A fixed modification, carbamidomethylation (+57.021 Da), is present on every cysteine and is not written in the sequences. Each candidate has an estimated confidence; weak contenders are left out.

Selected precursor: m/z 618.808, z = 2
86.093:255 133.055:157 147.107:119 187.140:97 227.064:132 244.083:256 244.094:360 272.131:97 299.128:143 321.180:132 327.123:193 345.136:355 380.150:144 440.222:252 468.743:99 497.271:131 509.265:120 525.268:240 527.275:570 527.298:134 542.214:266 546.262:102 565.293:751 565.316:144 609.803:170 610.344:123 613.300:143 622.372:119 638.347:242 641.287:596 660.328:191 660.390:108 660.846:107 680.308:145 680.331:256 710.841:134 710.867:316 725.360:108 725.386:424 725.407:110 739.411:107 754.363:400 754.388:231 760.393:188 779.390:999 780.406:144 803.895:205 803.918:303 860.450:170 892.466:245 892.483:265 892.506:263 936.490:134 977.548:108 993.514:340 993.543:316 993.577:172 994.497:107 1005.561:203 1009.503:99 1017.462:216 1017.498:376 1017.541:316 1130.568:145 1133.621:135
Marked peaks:
86.093	imm(L/I)
227.064	b2-NH3
244.094	b2
321.180	y3
345.136	b3
440.222	b4-H2O
497.271	y9^2+
565.293	y5
609.803	precursor-H2O^2+
680.331	y6
779.390	y7
892.483	y8
993.514	y9
Sequence: DQTIVDPFSSK
Confidence: very high
Also possible: none close
Formula: C54H85N13O20
Theoretical neutral mass: 1235.6034 Da
Intensity explained: 30%
Bonds covered: 6 of 10
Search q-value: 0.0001
From protein: Structural maintenance of chromosomes protein 3 (SMC3, Q9UQE7)
Position in protein: 16-26
Species: Homo sapiens
Observed mass: 1235.601 Da
Residues whose order the peaks leave open: D1-Q2, P7-F8, S9-K11

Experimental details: Taxon: Homo sapiens. Deep one-shot shotgun proteome profiling of a human induced pluripotent stem cell line using a two-meter monolithic silica C18 capillary column without prefractionation. Measurements were done in triplicate to build a customized protein database; there are no experimental groups. Sample conditions: strain: induced pluripotent stem cell line 606A1, passage 46; material: cell lysate. Enzyme: trypsin. The mass spectrometer was TripleTOF 5600.